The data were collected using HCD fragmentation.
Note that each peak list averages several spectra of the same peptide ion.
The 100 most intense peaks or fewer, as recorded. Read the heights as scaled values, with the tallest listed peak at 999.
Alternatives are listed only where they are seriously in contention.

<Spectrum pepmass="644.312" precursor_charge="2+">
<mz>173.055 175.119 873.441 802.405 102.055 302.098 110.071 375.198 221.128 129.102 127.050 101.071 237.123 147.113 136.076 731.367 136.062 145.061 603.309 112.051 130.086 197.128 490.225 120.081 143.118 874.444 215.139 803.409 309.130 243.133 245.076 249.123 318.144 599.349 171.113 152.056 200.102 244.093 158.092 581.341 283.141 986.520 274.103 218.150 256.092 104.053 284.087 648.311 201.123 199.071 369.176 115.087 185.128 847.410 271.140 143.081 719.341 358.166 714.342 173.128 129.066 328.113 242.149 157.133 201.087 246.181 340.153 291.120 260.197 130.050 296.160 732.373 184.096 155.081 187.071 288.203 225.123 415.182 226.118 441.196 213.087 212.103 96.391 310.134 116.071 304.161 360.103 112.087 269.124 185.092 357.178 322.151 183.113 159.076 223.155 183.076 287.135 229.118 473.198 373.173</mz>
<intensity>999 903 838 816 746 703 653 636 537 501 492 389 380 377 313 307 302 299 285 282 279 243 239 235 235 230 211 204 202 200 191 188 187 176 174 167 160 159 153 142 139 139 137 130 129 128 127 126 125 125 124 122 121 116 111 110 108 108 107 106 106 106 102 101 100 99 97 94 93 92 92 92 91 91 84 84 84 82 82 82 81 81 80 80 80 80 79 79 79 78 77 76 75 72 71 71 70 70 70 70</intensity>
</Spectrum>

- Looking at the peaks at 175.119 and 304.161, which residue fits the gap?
  Difference 129.042, in line with glutamate (E) (residue mass 129.043).

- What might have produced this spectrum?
  GDELAAQLDAER 99%

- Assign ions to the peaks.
  m/z 101.07: Q immonium
m/z 102.06: E immonium
m/z 112.09: R-NH3 immonium
m/z 145.06: a2
m/z 158.09: y1-NH3
m/z 173.06: b2
m/z 175.12: y1
m/z 271.14: int AAQ
m/z 274.10: a3
m/z 284.09: b3-H2O
m/z 287.14: y2-NH3
m/z 302.10: b3
m/z 304.16: y2
m/z 340.15: int DEL-H2O
m/z 357.18: int QLD
m/z 358.17: int DEL
m/z 375.20: y3
m/z 415.18: b4
m/z 473.20: y4-NH3
m/z 490.23: y4
m/z 603.31: y5
m/z 714.34: y6-NH3
m/z 731.37: y6
m/z 732.37: y6 M+1
m/z 802.41: y7
m/z 803.41: y7 M+1
m/z 873.44: y8
m/z 874.44: y8 M+1
m/z 986.52: y9